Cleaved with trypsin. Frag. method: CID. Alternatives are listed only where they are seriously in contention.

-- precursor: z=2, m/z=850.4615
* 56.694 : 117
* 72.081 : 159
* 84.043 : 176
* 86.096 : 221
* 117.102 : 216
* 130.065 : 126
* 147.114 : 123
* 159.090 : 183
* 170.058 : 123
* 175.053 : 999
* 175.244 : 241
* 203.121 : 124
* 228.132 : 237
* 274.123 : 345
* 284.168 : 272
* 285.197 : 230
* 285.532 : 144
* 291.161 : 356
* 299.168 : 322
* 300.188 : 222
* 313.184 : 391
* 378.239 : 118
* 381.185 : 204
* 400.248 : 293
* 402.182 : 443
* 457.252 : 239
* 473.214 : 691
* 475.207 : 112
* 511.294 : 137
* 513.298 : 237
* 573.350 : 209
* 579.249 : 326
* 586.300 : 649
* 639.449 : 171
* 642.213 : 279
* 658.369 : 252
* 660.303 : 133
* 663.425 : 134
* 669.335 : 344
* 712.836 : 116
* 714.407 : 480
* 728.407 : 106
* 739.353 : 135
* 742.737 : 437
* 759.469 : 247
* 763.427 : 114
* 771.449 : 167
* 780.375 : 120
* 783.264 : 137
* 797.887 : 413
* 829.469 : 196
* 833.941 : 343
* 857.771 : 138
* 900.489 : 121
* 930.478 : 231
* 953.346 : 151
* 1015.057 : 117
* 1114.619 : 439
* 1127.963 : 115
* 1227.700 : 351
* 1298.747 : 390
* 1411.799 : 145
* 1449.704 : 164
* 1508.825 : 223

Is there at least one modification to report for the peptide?
Yes: carbamylation on the N-terminus.

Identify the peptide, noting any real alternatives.
1. [+43.0058]-MVQAITLEIFLNHK	90%

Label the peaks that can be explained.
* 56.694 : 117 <unassigned>
* 72.081 : 159 <Imm-V>
* 84.043 : 176 <Imm-E-H2O>
* 86.096 : 221 <Imm-L/I>
* 117.102 : 216 <unassigned>
* 130.065 : 126 <unassigned>
* 147.114 : 123 <y_1>
* 159.090 : 183 <unassigned>
* 170.058 : 123 <unassigned>
* 175.053 : 999 <b_1>
* 175.244 : 241 <unassigned>
* 203.121 : 124 <unassigned>
* 228.132 : 237 <VQ internal>
* 274.123 : 345 <b_2>
* 284.168 : 272 <y_2>
* 285.197 : 230 <unassigned>
* 285.532 : 144 <unassigned>
* 291.161 : 356 <unassigned>
* 299.168 : 322 <VQA internal>
* 300.188 : 222 <unassigned>
* 313.184 : 391 <QAI internal>
* 378.239 : 118 <unassigned>
* 381.185 : 204 <y_3-NH3>
* 400.248 : 293 <unassigned>
* 402.182 : 443 <b_3>
* 457.252 : 239 <unassigned>
* 473.214 : 691 <b_4>
* 475.207 : 112 <unassigned>
* 511.294 : 137 <y_4>
* 513.298 : 237 <unassigned>
* 573.350 : 209 <unassigned>
* 579.249 : 326 <unassigned>
* 586.300 : 649 <b_5>
* 639.449 : 171 <unassigned>
* 642.213 : 279 <unassigned>
* 658.369 : 252 <y_5>
* 660.303 : 133 <unassigned>
* 663.425 : 134 <unassigned>
* 669.335 : 344 <b_6-H2O>
* 712.836 : 116 <unassigned>
* 714.407 : 480 <unassigned>
* 728.407 : 106 <unassigned>
* 739.353 : 135 <unassigned>
* 742.737 : 437 <unassigned>
* 759.469 : 247 <unassigned>
* 763.427 : 114 <y_13++>
* 771.449 : 167 <y_6>
* 780.375 : 120 <unassigned>
* 783.264 : 137 <unassigned>
* 797.887 : 413 <unassigned>
* 829.469 : 196 <unassigned>
* 833.941 : 343 <unassigned>
* 857.771 : 138 <unassigned>
* 900.489 : 121 <y_7>
* 930.478 : 231 <unassigned>
* 953.346 : 151 <unassigned>
* 1015.057 : 117 <unassigned>
* 1114.619 : 439 <y_9>
* 1127.963 : 115 <unassigned>
* 1227.700 : 351 <y_10>
* 1298.747 : 390 <y_11>
* 1411.799 : 145 <unassigned>
* 1449.704 : 164 <unassigned>
* 1508.825 : 223 <y_13-NH3>

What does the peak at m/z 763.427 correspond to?
m/z: 763.427 | Ion: y_13++ | Description: the last 13 residues (VQAITLEIFLNHK), charge 2+

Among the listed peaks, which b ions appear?
b1, b2, b3, b4 and b5.

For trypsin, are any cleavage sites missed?
No site was missed.